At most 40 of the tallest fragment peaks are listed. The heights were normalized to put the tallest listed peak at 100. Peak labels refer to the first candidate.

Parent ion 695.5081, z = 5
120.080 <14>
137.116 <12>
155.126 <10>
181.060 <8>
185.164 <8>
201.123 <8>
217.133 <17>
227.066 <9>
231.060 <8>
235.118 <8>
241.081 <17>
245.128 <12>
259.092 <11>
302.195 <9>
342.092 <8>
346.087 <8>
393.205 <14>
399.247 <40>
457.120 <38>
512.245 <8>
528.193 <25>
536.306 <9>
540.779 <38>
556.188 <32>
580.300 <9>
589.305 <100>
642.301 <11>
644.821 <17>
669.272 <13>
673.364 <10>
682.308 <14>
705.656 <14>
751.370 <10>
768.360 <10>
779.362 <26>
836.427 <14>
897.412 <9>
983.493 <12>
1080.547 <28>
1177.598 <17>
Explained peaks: no ion series assigned
Peptide: unassigned

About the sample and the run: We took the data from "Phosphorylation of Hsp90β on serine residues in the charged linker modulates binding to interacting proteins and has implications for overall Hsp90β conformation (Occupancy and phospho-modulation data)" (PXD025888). The analysed material came from Homo sapiens. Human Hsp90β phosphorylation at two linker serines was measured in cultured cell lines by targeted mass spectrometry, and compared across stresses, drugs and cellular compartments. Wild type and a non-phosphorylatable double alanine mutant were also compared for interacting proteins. Instrument of acquisition: Orbitrap Fusion.